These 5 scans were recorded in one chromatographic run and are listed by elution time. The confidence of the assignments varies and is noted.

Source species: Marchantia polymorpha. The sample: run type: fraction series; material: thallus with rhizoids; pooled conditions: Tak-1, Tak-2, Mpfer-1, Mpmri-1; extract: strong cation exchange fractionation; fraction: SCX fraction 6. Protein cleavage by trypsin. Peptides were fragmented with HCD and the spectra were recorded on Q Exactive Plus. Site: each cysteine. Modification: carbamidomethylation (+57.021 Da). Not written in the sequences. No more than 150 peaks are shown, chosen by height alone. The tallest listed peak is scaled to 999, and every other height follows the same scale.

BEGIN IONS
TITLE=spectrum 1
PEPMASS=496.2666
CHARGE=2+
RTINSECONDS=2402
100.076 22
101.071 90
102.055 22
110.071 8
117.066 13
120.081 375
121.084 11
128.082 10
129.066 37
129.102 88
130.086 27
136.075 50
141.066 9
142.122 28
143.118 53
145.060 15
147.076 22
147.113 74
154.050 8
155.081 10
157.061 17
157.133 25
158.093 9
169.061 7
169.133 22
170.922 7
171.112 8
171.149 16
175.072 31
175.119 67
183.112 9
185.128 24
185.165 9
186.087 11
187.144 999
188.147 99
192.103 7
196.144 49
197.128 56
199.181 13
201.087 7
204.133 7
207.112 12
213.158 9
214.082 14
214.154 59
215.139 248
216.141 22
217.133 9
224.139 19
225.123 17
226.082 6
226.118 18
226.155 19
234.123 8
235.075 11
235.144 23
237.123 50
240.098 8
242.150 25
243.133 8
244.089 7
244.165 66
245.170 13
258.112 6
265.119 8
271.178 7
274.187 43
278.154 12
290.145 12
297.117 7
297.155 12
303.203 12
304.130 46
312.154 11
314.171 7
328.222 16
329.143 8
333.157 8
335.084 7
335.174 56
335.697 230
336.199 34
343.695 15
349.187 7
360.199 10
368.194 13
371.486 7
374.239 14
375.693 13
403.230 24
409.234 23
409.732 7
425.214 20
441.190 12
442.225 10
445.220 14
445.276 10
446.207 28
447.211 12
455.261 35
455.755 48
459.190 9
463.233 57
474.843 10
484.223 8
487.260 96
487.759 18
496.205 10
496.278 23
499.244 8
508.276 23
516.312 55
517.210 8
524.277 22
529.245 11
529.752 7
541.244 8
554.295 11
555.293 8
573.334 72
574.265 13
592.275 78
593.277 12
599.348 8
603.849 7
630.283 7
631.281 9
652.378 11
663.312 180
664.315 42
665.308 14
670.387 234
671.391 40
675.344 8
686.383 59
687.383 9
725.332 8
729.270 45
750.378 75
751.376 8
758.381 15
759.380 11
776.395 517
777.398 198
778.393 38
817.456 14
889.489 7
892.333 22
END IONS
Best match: TILAEQGMK isolated at M+1
Estimated confidence: fairly confident
Ion assignments: a2+ (187.144), y7+ (776.395), b2+ (215.139), y7+ iso1 (777.398), y6+ (663.312), a2+ iso1 (188.147), Imm-Q (101.071), y1-H2O+ (129.102), y5+ (592.275), y1+ (147.113), y4+ (463.233), b2-H2O+ (197.128), y3+ (335.174), y6+ iso1 (664.315), y4-NH3+ (446.207), y1-NH3+ (130.086), LA-CO internal (157.133), LA internal (185.128), b2+ iso1 (216.141), Imm-E (102.055), b3+ (328.222), y7-H2O+ (758.381), y4-H2O+ (445.220), y5-H2O+ (574.265), y5+ iso1 (593.277), y2+ (278.154), y4-NH3+ iso1 (447.211), y7-H2O+ iso1 (759.380), QG internal (186.087), QG-CO internal (158.093), AEQ internal (329.143), AE internal (201.087), LAE internal (314.171)

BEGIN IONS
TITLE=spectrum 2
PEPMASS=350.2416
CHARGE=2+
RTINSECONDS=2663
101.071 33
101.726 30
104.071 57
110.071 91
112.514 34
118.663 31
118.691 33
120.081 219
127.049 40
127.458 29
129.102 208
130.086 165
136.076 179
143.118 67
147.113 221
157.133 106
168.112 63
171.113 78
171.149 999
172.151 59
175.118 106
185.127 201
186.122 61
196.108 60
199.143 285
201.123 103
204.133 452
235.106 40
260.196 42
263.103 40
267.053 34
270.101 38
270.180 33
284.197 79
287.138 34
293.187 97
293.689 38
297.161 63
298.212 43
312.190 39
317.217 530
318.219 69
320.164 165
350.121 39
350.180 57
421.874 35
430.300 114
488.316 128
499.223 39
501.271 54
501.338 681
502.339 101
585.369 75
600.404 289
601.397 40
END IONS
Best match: VVAILGK
Estimated confidence: fairly confident
Ion assignments: a2+ (171.149), y5+ (501.338), y3+ (317.217), y2+ (204.133), y6+ (600.404), b2+ (199.143), y1+ (147.113), y1-H2O+ (129.102), AI internal (185.127), y1-NH3+ (130.086), y4+ (430.300), AI-CO internal (157.133), y5+ iso1 (502.339), VAI internal (284.197), VA internal (171.113), y3+ iso1 (318.219), VA-CO internal (143.118), y2-H2O+ (186.122), a2+ iso1 (172.151), AIL internal (298.212), b3+ (270.180)

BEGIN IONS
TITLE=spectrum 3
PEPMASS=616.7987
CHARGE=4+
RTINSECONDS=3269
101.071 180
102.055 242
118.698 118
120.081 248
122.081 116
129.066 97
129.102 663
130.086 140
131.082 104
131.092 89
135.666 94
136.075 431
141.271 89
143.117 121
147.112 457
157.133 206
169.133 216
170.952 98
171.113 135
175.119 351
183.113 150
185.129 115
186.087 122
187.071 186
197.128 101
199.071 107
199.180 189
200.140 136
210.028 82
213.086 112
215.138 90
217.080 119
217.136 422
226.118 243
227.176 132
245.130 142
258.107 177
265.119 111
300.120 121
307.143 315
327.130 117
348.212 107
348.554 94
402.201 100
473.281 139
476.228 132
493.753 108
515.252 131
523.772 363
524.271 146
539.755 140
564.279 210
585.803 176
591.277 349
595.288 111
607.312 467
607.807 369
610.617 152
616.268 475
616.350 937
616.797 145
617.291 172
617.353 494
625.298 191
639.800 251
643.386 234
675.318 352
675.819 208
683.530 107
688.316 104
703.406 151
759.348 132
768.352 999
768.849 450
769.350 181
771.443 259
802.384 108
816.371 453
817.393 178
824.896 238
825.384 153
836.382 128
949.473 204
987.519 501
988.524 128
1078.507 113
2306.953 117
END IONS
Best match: KYPDSPQIGEAAEGKDDVSAVCK
Estimated confidence: fairly confident
Ion assignments: y15++ (768.352), y1-H2O+ (129.102), y1+ (147.112), y16-NH3++ (816.371), y15++ iso1 (768.849), Imm-Y (136.075), y13++ (675.318), b5+ (591.277), y2+ (307.143), y12++ (639.800), Imm-E (102.055), y16++ (824.896), y5+ (564.279), y13++ iso1 (675.819), y18+++ (625.298), y15++ iso2 (769.350), Imm-Q (101.071), GEA internal (258.107), p++++ (616.797), y1-NH3+ (130.086), y10++ (539.755), y15-H2O++ (759.348), PDS internal (300.120), y10+ (1078.507), y11-H2O++ (595.288), b9++ (493.753), b6+ (688.316)

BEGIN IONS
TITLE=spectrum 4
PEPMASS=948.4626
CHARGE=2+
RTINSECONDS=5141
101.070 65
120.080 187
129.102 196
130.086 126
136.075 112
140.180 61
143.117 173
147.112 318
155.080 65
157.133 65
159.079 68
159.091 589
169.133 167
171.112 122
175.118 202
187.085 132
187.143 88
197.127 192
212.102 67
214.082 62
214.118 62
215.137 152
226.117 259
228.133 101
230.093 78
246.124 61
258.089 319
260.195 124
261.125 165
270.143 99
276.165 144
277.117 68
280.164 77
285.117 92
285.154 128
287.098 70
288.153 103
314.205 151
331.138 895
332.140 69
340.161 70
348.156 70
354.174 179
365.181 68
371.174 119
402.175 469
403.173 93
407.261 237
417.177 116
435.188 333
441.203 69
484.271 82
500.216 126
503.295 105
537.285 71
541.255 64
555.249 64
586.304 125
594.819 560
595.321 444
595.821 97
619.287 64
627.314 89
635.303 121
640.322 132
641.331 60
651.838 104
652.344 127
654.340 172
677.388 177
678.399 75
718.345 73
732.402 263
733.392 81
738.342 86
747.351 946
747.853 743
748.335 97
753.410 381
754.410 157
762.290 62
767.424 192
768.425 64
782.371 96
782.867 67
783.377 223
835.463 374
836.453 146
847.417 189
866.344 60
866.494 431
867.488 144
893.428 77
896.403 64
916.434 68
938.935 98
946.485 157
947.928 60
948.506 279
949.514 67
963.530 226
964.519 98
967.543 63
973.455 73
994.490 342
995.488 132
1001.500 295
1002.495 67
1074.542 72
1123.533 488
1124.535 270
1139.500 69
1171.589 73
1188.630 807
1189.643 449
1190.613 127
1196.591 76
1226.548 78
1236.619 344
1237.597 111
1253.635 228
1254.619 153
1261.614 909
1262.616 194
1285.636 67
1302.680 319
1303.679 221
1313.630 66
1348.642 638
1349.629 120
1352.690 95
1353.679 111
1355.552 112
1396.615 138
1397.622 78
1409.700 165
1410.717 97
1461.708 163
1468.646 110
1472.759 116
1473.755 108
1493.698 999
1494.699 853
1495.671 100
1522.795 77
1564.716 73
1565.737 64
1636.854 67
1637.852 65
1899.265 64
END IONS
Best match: SSIM[Oxidation]ISPYPSVVEEWR
Estimated confidence: fairly confident
Ion assignments: y10+ (1261.614), y11+ (1348.642), Imm-W (159.091), b4+ (435.188), y8+ (1001.500), y1+ (175.118), y10+ iso1 (1262.616), b6+ (635.303), b4-H2O+ (417.177), Imm-Y (136.075), b3+ (288.153), b3-H2O+ (270.143), b5-CH4SO+ (484.271), y5+ (718.345), y8+ iso1 (1002.495)
Apparently also in the isolation window: SGWAPCIEFDTQGAVTR, 2+, precursor 947.94. Ions: y2+ (276.165), b3+ (331.138), b4+ (402.175), y8+ (847.417), y9+ (994.490), y10+ (1123.533), y11+ (1236.619), y13+ (1493.698)

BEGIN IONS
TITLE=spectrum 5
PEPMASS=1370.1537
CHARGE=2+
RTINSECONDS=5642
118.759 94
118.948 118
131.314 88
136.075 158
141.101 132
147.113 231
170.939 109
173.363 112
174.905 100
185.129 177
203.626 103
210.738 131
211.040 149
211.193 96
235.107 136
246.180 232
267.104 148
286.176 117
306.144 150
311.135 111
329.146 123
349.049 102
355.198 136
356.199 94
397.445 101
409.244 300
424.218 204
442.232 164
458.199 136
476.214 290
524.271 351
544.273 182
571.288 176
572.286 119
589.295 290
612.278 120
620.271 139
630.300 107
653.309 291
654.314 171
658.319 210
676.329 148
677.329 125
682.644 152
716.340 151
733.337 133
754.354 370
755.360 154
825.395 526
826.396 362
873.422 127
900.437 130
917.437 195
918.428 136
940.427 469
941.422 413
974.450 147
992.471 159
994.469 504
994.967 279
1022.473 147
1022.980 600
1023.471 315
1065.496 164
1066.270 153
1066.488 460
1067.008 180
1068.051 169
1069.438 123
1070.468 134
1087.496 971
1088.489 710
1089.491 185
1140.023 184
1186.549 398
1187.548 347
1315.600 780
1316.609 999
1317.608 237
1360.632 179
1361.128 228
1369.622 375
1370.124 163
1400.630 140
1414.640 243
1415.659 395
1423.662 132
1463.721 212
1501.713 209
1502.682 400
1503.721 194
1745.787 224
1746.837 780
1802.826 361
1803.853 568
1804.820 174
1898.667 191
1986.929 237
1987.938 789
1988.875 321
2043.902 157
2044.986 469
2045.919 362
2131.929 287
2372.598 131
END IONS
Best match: no confident match